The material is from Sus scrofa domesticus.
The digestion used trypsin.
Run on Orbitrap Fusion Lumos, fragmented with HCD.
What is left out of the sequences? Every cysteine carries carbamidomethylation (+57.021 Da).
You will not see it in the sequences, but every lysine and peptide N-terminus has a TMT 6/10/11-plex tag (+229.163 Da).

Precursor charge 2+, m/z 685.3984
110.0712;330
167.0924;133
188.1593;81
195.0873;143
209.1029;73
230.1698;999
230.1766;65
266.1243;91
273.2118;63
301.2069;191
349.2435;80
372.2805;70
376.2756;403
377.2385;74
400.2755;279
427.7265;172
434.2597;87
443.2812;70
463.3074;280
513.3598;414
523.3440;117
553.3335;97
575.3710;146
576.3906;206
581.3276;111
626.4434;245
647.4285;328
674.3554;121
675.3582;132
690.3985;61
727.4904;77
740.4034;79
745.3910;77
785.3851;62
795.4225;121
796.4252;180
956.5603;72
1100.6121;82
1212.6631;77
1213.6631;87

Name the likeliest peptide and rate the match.
FGFVDAQK (0.99)

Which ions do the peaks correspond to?
| m/z | ion |
|---|---|
| 230.1698 | whole tag |
| 376.2756 | y1 |
| 575.3710 | y3 |
| 795.4225 | b5 |
| 581.3276 | b3 |
| 553.3335 | a3 |
| 434.2597 | b2 |
| 349.2435 | a1 |
| 377.2385 | b1 |
| 690.3985 | y4 |
Probable co-eluting peptide: AVLITGGDSGIGHALSK, charge 3, m/z 685.41; its peaks: b2 400.2755, y2 463.3074, b3 513.3598, y3 576.3906, b4 626.4434, y4 647.4285, b5 727.4904, b8 956.5603, b10 1100.6121